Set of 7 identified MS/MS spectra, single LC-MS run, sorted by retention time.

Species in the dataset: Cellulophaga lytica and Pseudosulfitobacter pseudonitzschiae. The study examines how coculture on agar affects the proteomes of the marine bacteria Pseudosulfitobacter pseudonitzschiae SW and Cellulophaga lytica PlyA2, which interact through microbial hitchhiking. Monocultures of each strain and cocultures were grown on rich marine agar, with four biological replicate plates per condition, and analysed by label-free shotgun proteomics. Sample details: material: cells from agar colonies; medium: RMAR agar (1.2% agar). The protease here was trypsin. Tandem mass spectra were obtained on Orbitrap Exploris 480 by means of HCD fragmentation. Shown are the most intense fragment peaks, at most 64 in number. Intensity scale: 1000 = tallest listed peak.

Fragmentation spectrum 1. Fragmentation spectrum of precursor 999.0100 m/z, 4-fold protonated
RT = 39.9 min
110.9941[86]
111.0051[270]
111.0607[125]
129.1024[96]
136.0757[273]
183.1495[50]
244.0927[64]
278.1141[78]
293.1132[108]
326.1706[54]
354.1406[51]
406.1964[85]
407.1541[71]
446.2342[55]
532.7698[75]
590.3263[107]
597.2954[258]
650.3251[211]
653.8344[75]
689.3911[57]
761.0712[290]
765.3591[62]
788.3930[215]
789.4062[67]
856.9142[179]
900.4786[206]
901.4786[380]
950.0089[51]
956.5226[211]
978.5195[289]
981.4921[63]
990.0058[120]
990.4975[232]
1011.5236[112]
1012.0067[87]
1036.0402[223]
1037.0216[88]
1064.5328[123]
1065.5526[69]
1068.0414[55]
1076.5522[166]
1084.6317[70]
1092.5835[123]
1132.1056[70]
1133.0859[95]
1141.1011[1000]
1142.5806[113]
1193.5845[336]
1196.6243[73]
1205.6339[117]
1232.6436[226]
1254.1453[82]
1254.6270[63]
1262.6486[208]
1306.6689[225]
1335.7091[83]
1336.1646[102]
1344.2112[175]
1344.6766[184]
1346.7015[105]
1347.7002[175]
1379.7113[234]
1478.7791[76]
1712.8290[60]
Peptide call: YGDKPNIIYEIYNEPLDGVSWNNTLKPYHEAVIK
How sure: high, 90%
Not ruled out: none close
Backbone bonds with an ion: 14 of 33
Peak assignments:
110.9941[86] [unknown]
111.0051[270] [unknown]
111.0607[125] [unknown]
129.1024[96] [y1-H2O]
136.0757[273] [Imm-Y]
183.1495[50] [unknown]
244.0927[64] [internal NE]
278.1141[78] [internal YN]
293.1132[108] [internal YE]
326.1706[54] [internal PLD]
354.1406[51] [unknown]
406.1964[85] [internal IYE]
407.1541[71] [internal YNE]
446.2342[55] [unknown]
532.7698[75] [b9^2+]
590.3263[107] [unknown]
597.2954[258] [b10^2+]
650.3251[211] [unknown]
653.8344[75] [b11^2+]
689.3911[57] [unknown]
761.0712[290] [y20^3+]
765.3591[62] [unknown]
788.3930[215] [b7]
789.4062[67] [unknown]
856.9142[179] [b14^2+]
900.4786[206] [y15^2+]
901.4786[380] [b8]
950.0089[51] [y16^2+]
956.5226[211] [y8]
978.5195[289] [y17^2+]
981.4921[63] [unknown]
990.0058[120] [unknown]
990.4975[232] [unknown]
1011.5236[112] [unknown]
1012.0067[87] [unknown]
1036.0402[223] [y18^2+]
1037.0216[88] [unknown]
1064.5328[123] [b9]
1065.5526[69] [unknown]
1068.0414[55] [unknown]
1076.5522[166] [unknown]
1084.6317[70] [unknown]
1092.5835[123] [y19^2+]
1132.1056[70] [y20-H2O^2+]
1133.0859[95] [unknown]
1141.1011[1000] [y20^2+]
1142.5806[113] [unknown]
1193.5845[336] [b10]
1196.6243[73] [y21-H2O^2+]
1205.6339[117] [y21^2+]
1232.6436[226] [unknown]
1254.1453[82] [y22-NH3^2+]
1254.6270[63] [unknown]
1262.6486[208] [y22^2+]
1306.6689[225] [b11]
1335.7091[83] [unknown]
1336.1646[102] [unknown]
1344.2112[175] [unknown]
1344.6766[184] [unknown]
1346.7015[105] [unknown]
1347.7002[175] [unknown]
1379.7113[234] [unknown]
1478.7791[76] [unknown]
1712.8290[60] [b14]

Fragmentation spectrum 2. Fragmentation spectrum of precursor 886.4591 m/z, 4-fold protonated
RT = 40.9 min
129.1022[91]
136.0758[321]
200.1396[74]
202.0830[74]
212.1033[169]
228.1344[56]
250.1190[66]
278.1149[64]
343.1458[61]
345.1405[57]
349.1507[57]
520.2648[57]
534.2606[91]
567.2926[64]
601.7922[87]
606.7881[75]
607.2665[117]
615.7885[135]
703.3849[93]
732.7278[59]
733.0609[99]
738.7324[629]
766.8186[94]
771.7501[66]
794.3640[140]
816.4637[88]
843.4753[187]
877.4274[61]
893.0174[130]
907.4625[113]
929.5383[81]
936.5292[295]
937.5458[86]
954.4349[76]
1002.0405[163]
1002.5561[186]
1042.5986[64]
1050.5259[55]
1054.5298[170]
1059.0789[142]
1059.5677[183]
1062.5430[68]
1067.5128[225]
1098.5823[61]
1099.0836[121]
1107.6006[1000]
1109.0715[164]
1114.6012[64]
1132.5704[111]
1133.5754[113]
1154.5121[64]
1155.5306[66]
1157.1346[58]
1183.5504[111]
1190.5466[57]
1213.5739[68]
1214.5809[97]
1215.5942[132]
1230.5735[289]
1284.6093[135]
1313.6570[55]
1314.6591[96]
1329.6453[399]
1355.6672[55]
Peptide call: NSNTELHTGIYVPNMSVSDLEKAILLAKDNGAK
How sure: high, 90%
Not ruled out: none close
Backbone bonds with an ion: 14 of 32
Peak assignments:
129.1022[91] [y1-H2O]
136.0758[321] [Imm-Y]
200.1396[74] [y2-H2O]
202.0830[74] [b2]
212.1033[169] [internal PN]
228.1344[56] [unknown]
250.1190[66] [unknown]
278.1149[64] [unknown]
343.1458[61] [internal PNM]
345.1405[57] [internal NTE]
349.1507[57] [unknown]
520.2648[57] [unknown]
534.2606[91] [b10^2+]
567.2926[64] [unknown]
601.7922[87] [unknown]
606.7881[75] [b11-H2O^2+]
607.2665[117] [b11-NH3^2+]
615.7885[135] [b11^2+]
703.3849[93] [y7]
732.7278[59] [unknown]
733.0609[99] [unknown]
738.7324[629] [y21^3+]
766.8186[94] [unknown]
771.7501[66] [y22^3+]
794.3640[140] [unknown]
816.4637[88] [y8]
843.4753[187] [y16^2+]
877.4274[61] [unknown]
893.0174[130] [y17^2+]
907.4625[113] [unknown]
929.5383[81] [y9]
936.5292[295] [y18^2+]
937.5458[86] [unknown]
954.4349[76] [b9]
1002.0405[163] [y19^2+]
1002.5561[186] [unknown]
1042.5986[64] [unknown]
1050.5259[55] [unknown]
1054.5298[170] [unknown]
1059.0789[142] [y20^2+]
1059.5677[183] [unknown]
1062.5430[68] [unknown]
1067.5128[225] [b10]
1098.5823[61] [y21-H2O^2+]
1099.0836[121] [y21-NH3^2+]
1107.6006[1000] [y21^2+]
1109.0715[164] [unknown]
1114.6012[64] [y31^3+]
1132.5704[111] [unknown]
1133.5754[113] [unknown]
1154.5121[64] [unknown]
1155.5306[66] [unknown]
1157.1346[58] [y22^2+]
1183.5504[111] [unknown]
1190.5466[57] [unknown]
1213.5739[68] [unknown]
1214.5809[97] [unknown]
1215.5942[132] [b22^2+]
1230.5735[289] [b11]
1284.6093[135] [unknown]
1313.6570[55] [unknown]
1314.6591[96] [unknown]
1329.6453[399] [b12]
1355.6672[55] [b25-NH3^2+]

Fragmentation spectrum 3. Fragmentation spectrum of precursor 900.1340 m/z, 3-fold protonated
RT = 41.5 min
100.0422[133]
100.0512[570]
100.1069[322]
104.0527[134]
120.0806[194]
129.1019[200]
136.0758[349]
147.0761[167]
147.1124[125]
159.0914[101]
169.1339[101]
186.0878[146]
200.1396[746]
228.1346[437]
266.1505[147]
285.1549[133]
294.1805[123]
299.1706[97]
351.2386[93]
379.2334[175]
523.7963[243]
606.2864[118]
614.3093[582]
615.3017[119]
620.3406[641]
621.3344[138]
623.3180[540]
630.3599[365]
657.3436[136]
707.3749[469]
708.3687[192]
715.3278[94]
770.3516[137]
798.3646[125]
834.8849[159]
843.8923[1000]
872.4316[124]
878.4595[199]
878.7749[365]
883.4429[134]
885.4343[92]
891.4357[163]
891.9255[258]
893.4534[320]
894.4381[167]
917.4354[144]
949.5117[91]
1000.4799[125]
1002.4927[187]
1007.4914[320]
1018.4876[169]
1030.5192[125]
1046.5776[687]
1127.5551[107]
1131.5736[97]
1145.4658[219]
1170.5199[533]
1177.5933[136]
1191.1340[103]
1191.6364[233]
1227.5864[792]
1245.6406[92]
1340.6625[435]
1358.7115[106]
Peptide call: NIGLDKQNFNTILGYNWSPTQFK
How sure: high, 90%
Not ruled out: none close
Backbone bonds with an ion: 12 of 22
Peak assignments:
100.0422[133] [unknown]
100.0512[570] [unknown]
100.1069[322] [unknown]
104.0527[134] [unknown]
120.0806[194] [Imm-F]
129.1019[200] [y1-H2O]
136.0758[349] [Imm-Y]
147.0761[167] [unknown]
147.1124[125] [y1]
159.0914[101] [Imm-W]
169.1339[101] [unknown]
186.0878[146] [unknown]
200.1396[746] [a2]
228.1346[437] [b2]
266.1505[147] [unknown]
285.1549[133] [b3]
294.1805[123] [y2]
299.1706[97] [unknown]
351.2386[93] [unknown]
379.2334[175] [unknown]
523.7963[243] [unknown]
606.2864[118] [unknown]
614.3093[582] [b11-H2O^2+]
615.3017[119] [unknown]
620.3406[641] [y5]
621.3344[138] [unknown]
623.3180[540] [b11^2+]
630.3599[365] [unknown]
657.3436[136] [unknown]
707.3749[469] [y6]
708.3687[192] [unknown]
715.3278[94] [unknown]
770.3516[137] [unknown]
798.3646[125] [unknown]
834.8849[159] [unknown]
843.8923[1000] [unknown]
872.4316[124] [unknown]
878.4595[199] [unknown]
878.7749[365] [unknown]
883.4429[134] [unknown]
885.4343[92] [unknown]
891.4357[163] [unknown]
891.9255[258] [unknown]
893.4534[320] [y7]
894.4381[167] [precursor-NH3^3+]
917.4354[144] [unknown]
949.5117[91] [unknown]
1000.4799[125] [unknown]
1002.4927[187] [unknown]
1007.4914[320] [y8]
1018.4876[169] [unknown]
1030.5192[125] [b9]
1046.5776[687] [unknown]
1127.5551[107] [b10-NH3]
1131.5736[97] [unknown]
1145.4658[219] [unknown]
1170.5199[533] [unknown]
1177.5933[136] [unknown]
1191.1340[103] [unknown]
1191.6364[233] [unknown]
1227.5864[792] [y10]
1245.6406[92] [b11]
1340.6625[435] [y11]
1358.7115[106] [b12]

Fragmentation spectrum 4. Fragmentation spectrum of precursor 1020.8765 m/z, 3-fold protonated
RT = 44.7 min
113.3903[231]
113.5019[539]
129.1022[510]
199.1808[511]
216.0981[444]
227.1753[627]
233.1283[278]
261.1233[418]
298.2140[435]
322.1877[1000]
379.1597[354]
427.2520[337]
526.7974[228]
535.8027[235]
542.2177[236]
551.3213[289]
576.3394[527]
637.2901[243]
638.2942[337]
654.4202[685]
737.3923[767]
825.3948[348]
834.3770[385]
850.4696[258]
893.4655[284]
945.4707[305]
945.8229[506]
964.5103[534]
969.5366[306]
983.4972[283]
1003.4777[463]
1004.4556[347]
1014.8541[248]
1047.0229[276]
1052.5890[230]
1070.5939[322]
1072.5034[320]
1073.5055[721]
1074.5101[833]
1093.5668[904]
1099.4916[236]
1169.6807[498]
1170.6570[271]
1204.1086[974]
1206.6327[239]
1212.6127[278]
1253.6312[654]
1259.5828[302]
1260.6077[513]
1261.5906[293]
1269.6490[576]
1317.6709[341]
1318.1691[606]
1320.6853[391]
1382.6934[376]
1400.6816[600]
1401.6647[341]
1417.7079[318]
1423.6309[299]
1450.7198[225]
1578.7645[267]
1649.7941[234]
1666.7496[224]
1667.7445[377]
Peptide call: LLAEKVSDITVLEAEENIENLGEFTRK
How sure: very high, 99%
Not ruled out: none close
Backbone bonds with an ion: 17 of 26
Peak assignments:
113.3903[231] [unknown]
113.5019[539] [unknown]
129.1022[510] [y1-H2O]
199.1808[511] [a2]
216.0981[444] [unknown]
227.1753[627] [b2]
233.1283[278] [unknown]
261.1233[418] [unknown]
298.2140[435] [b3]
322.1877[1000] [unknown]
379.1597[354] [unknown]
427.2520[337] [b4]
526.7974[228] [b10-H2O^2+]
535.8027[235] [b10^2+]
542.2177[236] [unknown]
551.3213[289] [y4]
576.3394[527] [b11-H2O^2+]
637.2901[243] [unknown]
638.2942[337] [unknown]
654.4202[685] [b6]
737.3923[767] [y6]
825.3948[348] [y14^2+]
834.3770[385] [unknown]
850.4696[258] [y7]
893.4655[284] [unknown]
945.4707[305] [unknown]
945.8229[506] [unknown]
964.5103[534] [y8]
969.5366[306] [b9]
983.4972[283] [unknown]
1003.4777[463] [unknown]
1004.4556[347] [unknown]
1014.8541[248] [precursor-H2O^3+]
1047.0229[276] [unknown]
1052.5890[230] [b10-H2O]
1070.5939[322] [b10]
1072.5034[320] [unknown]
1073.5055[721] [unknown]
1074.5101[833] [unknown]
1093.5668[904] [y9]
1099.4916[236] [unknown]
1169.6807[498] [b11]
1170.6570[271] [unknown]
1204.1086[974] [y21^2+]
1206.6327[239] [y10]
1212.6127[278] [unknown]
1253.6312[654] [y22^2+]
1259.5828[302] [unknown]
1260.6077[513] [unknown]
1261.5906[293] [unknown]
1269.6490[576] [unknown]
1317.6709[341] [y23^2+]
1318.1691[606] [y23^2+ isotope]
1320.6853[391] [y11]
1382.6934[376] [unknown]
1400.6816[600] [unknown]
1401.6647[341] [unknown]
1417.7079[318] [y25^2+]
1423.6309[299] [unknown]
1450.7198[225] [unknown]
1578.7645[267] [y13]
1649.7941[234] [y14]
1666.7496[224] [unknown]
1667.7445[377] [unknown]

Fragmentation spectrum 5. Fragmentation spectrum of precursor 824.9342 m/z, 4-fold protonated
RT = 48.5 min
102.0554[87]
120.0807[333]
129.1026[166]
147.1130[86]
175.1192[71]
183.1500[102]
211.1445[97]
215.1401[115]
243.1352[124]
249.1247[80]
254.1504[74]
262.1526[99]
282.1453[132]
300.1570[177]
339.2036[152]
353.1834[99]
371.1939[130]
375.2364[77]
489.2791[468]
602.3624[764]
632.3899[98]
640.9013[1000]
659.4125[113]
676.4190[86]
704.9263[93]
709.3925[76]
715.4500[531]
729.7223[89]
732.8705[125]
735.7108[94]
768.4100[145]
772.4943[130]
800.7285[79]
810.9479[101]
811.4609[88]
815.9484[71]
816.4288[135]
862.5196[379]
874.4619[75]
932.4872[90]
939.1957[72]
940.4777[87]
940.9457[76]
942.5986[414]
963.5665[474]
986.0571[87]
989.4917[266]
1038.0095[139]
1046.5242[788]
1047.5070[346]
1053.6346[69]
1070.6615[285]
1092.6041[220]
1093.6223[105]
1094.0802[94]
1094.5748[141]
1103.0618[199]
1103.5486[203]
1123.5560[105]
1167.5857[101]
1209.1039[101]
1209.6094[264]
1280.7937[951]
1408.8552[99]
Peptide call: LVKENNLETVLTGHQADDNLETFLINLSR
How sure: high, 90%
Not ruled out: none close
Backbone bonds with an ion: 13 of 28
Peak assignments:
102.0554[87] [Imm-E]
120.0807[333] [Imm-F]
129.1026[166] [unknown]
147.1130[86] [unknown]
175.1192[71] [y1]
183.1500[102] [unknown]
211.1445[97] [unknown]
215.1401[115] [internal LT]
243.1352[124] [internal LE]
249.1247[80] [internal TF]
254.1504[74] [unknown]
262.1526[99] [y2]
282.1453[132] [unknown]
300.1570[177] [unknown]
339.2036[152] [unknown]
353.1834[99] [unknown]
371.1939[130] [unknown]
375.2364[77] [y3]
489.2791[468] [y4]
602.3624[764] [y5]
632.3899[98] [unknown]
640.9013[1000] [unknown]
659.4125[113] [unknown]
676.4190[86] [unknown]
704.9263[93] [unknown]
709.3925[76] [unknown]
715.4500[531] [y6]
729.7223[89] [unknown]
732.8705[125] [unknown]
735.7108[94] [b20^3+]
768.4100[145] [unknown]
772.4943[130] [unknown]
800.7285[79] [unknown]
810.9479[101] [unknown]
811.4609[88] [b7]
815.9484[71] [unknown]
816.4288[135] [unknown]
862.5196[379] [y7]
874.4619[75] [b16^2+]
932.4872[90] [unknown]
939.1957[72] [unknown]
940.4777[87] [unknown]
940.9457[76] [unknown]
942.5986[414] [unknown]
963.5665[474] [y8]
986.0571[87] [unknown]
989.4917[266] [b18^2+]
1038.0095[139] [b19-NH3^2+]
1046.5242[788] [b19^2+]
1047.5070[346] [unknown]
1053.6346[69] [unknown]
1070.6615[285] [unknown]
1092.6041[220] [y9]
1093.6223[105] [unknown]
1094.0802[94] [unknown]
1094.5748[141] [unknown]
1103.0618[199] [b20^2+]
1103.5486[203] [unknown]
1123.5560[105] [unknown]
1167.5857[101] [b21^2+]
1209.1039[101] [b22-H2O^2+]
1209.6094[264] [b22-NH3^2+]
1280.7937[951] [unknown]
1408.8552[99] [unknown]

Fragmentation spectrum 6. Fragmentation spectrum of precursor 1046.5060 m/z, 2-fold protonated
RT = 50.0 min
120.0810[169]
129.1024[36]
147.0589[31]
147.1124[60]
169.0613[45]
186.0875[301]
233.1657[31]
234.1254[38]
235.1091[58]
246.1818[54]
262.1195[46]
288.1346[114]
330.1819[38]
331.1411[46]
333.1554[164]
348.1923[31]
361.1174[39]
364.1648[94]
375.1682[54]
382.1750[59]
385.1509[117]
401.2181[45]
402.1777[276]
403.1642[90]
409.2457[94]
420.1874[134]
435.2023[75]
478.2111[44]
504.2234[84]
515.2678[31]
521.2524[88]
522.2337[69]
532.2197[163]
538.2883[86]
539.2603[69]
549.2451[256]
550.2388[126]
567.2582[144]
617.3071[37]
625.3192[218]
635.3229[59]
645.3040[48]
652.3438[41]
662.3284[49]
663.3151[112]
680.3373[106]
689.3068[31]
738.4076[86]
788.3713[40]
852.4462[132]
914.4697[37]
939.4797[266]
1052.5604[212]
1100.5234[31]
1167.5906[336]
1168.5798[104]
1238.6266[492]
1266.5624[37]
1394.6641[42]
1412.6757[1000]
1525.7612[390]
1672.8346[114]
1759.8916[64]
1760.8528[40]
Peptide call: ANFSFIC[+71.0371]ADLSNLSEYVK
How sure: high, 90%
Not ruled out: none close
Peak assignments:
120.0810[169] [Imm-F]
129.1024[36] [y1-H2O]
147.0589[31] [unknown]
147.1124[60] [y1]
169.0613[45] [b2-NH3]
186.0875[301] [b2]
233.1657[31] [unknown]
234.1254[38] [internal NF-CO]
235.1091[58] [internal FS]
246.1818[54] [y2]
262.1195[46] [internal NF]
288.1346[114] [unknown]
330.1819[38] [internal SFI-H2O]
331.1411[46] [unknown]
333.1554[164] [b3]
348.1923[31] [internal SFI]
361.1174[39] [internal C[+71.0371]AD]
364.1648[94] [internal FSF-H2O]
375.1682[54] [unknown]
382.1750[59] [internal FSF]
385.1509[117] [unknown]
401.2181[45] [unknown]
402.1777[276] [b4-H2O]
403.1642[90] [b4-NH3]
409.2457[94] [y3]
420.1874[134] [b4]
435.2023[75] [unknown]
478.2111[44] [unknown]
504.2234[84] [unknown]
515.2678[31] [unknown]
521.2524[88] [unknown]
522.2337[69] [unknown]
532.2197[163] [unknown]
538.2883[86] [y4]
539.2603[69] [a5]
549.2451[256] [b5-H2O]
550.2388[126] [unknown]
567.2582[144] [b5]
617.3071[37] [unknown]
625.3192[218] [y5]
635.3229[59] [unknown]
645.3040[48] [unknown]
652.3438[41] [a6]
662.3284[49] [b6-H2O]
663.3151[112] [b6-NH3]
680.3373[106] [b6]
689.3068[31] [unknown]
738.4076[86] [y6]
788.3713[40] [unknown]
852.4462[132] [y7]
914.4697[37] [unknown]
939.4797[266] [y8]
1052.5604[212] [y9]
1100.5234[31] [unknown]
1167.5906[336] [y10]
1168.5798[104] [unknown]
1238.6266[492] [y11]
1266.5624[37] [unknown]
1394.6641[42] [y12-H2O]
1412.6757[1000] [y12]
1525.7612[390] [y13]
1672.8346[114] [y14]
1759.8916[64] [unknown]
1760.8528[40] [unknown]

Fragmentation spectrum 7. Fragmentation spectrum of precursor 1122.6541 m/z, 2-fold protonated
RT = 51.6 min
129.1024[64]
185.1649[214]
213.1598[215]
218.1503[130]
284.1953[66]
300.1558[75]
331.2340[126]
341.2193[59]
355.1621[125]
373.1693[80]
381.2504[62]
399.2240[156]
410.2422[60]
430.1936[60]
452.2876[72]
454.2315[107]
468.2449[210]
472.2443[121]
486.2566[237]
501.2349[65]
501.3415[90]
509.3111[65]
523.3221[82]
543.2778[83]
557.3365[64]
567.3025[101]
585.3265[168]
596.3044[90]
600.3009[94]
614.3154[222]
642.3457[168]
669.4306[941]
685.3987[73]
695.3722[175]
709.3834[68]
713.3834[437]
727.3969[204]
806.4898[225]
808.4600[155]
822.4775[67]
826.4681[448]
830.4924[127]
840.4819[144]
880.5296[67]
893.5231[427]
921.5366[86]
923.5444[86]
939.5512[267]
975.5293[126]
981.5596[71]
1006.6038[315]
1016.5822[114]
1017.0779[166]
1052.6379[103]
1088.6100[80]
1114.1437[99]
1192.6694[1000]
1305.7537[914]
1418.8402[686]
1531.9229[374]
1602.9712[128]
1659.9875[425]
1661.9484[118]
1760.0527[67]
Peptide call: VIADSVGALLLADISHPAGLIAK
How sure: very high, 99%
Not ruled out: none close
Backbone bonds with an ion: 17 of 22
Peak assignments:
129.1024[64] [y1-H2O]
185.1649[214] [a2]
213.1598[215] [b2]
218.1503[130] [y2]
284.1953[66] [b3]
300.1558[75] [internal IAD]
331.2340[126] [y3]
341.2193[59] [internal VGAL]
355.1621[125] [unknown]
373.1693[80] [internal ADSV]
381.2504[62] [unknown]
399.2240[156] [b4]
410.2422[60] [unknown]
430.1936[60] [unknown]
452.2876[72] [internal PAGLI]
454.2315[107] [unknown]
468.2449[210] [b5-H2O]
472.2443[121] [unknown]
486.2566[237] [b5]
501.2349[65] [unknown]
501.3415[90] [y5]
509.3111[65] [unknown]
523.3221[82] [internal PAGLIA]
543.2778[83] [unknown]
557.3365[64] [unknown]
567.3025[101] [unknown]
585.3265[168] [b6]
596.3044[90] [unknown]
600.3009[94] [unknown]
614.3154[222] [unknown]
642.3457[168] [b7]
669.4306[941] [y7]
685.3987[73] [unknown]
695.3722[175] [b8-H2O]
709.3834[68] [unknown]
713.3834[437] [b8]
727.3969[204] [unknown]
806.4898[225] [y8]
808.4600[155] [b9-H2O]
822.4775[67] [unknown]
826.4681[448] [b9]
830.4924[127] [y17^2+]
840.4819[144] [unknown]
880.5296[67] [unknown]
893.5231[427] [y9]
921.5366[86] [b10-H2O]
923.5444[86] [y19^2+]
939.5512[267] [b10]
975.5293[126] [unknown]
981.5596[71] [unknown]
1006.6038[315] [y10]
1016.5822[114] [y21^2+]
1017.0779[166] [y21^2+ isotope]
1052.6379[103] [b11]
1088.6100[80] [unknown]
1114.1437[99] [precursor-NH3^2+]
1192.6694[1000] [y12]
1305.7537[914] [y13]
1418.8402[686] [y14]
1531.9229[374] [y15]
1602.9712[128] [y16]
1659.9875[425] [y17]
1661.9484[118] [unknown]
1760.0527[67] [unknown]